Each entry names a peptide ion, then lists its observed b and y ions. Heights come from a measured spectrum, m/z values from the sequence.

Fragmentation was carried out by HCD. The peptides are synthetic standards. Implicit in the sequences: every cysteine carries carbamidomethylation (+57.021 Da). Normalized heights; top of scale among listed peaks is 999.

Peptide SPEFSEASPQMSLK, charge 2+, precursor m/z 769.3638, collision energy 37
147.113 233 y1
185.092 963 b2
260.197 111 y2
314.135 999 b3
347.229 324 y3
461.203 186 b4
478.269 423 y4
539.266 50 y10++
548.235 43 b5
606.328 40 y5
677.278 29 b6
703.381 934 y6
748.315 41 b7
790.413 324 y7
835.347 30 b8
861.450 279 y8
990.492 163 y9
1060.458 38 b10
1077.525 403 y10
1224.593 188 y11
1353.635 96 y12

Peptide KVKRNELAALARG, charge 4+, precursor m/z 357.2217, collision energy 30
208.634 85 y4++
228.171 20 b2
232.140 62 y2
303.178 999 y3
313.708 15 b5++
378.230 72 b6++
416.262 611 y4
434.772 207 b7++
470.290 367 b8++
487.299 315 y5
505.809 261 b9++
558.336 77 y6
755.452 17 b6

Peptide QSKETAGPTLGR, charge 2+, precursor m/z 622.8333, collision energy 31
175.119 126 y1
216.098 85 b2
232.140 174 y2
344.193 52 b3
345.224 72 y3
446.272 23 y4
473.235 81 b4
515.288 367 y10++
543.325 340 y5
558.804 186 y11++
574.283 53 b5
600.346 999 y6
645.320 57 b6
671.383 699 y7
772.431 967 y8
901.474 862 y9
1013.526 20 b10
1029.569 272 y10
1116.601 47 y11

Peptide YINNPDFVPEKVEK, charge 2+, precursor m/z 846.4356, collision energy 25
147.113 118 y1
276.155 125 y2
277.155 220 b2
375.224 72 y3
391.198 225 b3
503.319 81 y4
505.241 355 b4
594.319 145 y10++
602.293 22 b5
651.340 152 y11++
708.362 812 y12++
708.862 334 b12++
717.320 113 b6
729.414 894 y6
764.904 112 y13++
773.383 37 b13++
828.483 146 y7
864.389 97 b7
963.457 237 b8
975.551 232 y8
1090.578 124 y9
1187.631 999 y10
1301.674 193 y11
1415.717 117 y12
1416.716 145 b12
1545.758 65 b13

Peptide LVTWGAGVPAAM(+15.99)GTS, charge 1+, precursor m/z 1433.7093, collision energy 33
213.160 23 b2
314.207 37 b3
411.154 72 y4
482.192 100 y5
650.281 999 y7
685.367 76 b7
749.350 29 y8
784.435 30 b8

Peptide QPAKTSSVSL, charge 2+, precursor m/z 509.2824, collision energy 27
132.102 296 y1
219.134 999 y2
226.119 7 b2
297.156 12 b3
318.202 21 y3
443.735 56 b9++
445.253 28 y9++
492.266 36 y5
593.314 10 y6
700.362 9 b7
721.409 22 y7
792.446 44 y8
799.431 29 b8
886.463 16 b9
889.499 10 y9